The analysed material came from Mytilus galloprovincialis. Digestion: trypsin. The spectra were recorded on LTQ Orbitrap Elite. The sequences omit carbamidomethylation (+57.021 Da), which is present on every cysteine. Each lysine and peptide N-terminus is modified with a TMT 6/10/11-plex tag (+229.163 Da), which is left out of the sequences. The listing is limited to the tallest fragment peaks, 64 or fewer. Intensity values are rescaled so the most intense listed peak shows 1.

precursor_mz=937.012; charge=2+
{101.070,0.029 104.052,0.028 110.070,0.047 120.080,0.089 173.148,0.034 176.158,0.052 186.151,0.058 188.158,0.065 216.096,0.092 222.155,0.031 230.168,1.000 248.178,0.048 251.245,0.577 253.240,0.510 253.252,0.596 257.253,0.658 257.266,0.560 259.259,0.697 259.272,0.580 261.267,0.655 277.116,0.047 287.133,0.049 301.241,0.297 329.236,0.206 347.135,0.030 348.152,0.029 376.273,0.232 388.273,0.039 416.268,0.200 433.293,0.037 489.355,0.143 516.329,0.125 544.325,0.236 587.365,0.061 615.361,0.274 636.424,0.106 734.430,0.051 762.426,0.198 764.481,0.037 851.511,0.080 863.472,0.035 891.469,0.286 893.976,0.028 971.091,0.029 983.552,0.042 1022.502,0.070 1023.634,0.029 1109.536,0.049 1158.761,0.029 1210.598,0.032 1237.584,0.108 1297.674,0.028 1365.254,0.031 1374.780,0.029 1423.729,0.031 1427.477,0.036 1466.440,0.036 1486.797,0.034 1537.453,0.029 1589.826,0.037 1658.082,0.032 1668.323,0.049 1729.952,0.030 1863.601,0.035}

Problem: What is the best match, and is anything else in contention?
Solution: VSQAFEMSQFIK
Assignment confidence: very high
Also possible: none

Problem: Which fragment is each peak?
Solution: {"101.070": "Imm-Q", "104.052": "Imm-M", "120.080": "Imm-F", "230.168": "intact tag", "287.133": "internal SQA", "301.241": "a1", "329.236": "b1", "347.135": "internal MSQ", "348.152": "internal AFE", "376.273": "y1", "388.273": "a2", "416.268": "b2", "489.355": "y2", "516.329": "a3", "544.325": "b3", "587.365": "a4", "615.361": "b4", "636.424": "y3", "734.430": "a5", "762.426": "b5", "764.481": "y4", "851.511": "y5", "863.472": "a6", "891.469": "b6", "1022.502": "b7", "1109.536": "b8"}

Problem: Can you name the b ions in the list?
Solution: b1, b2, b3, b4, b5, b6, b7 and b8.

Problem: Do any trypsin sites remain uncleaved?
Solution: None were missed.

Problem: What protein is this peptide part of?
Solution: sphingomyelin phosphodiesterase (MGAL_10B028425, A0A8B6CYY2), residues 149 to 160.

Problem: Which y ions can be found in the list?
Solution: y1, y2, y3, y4 and y5.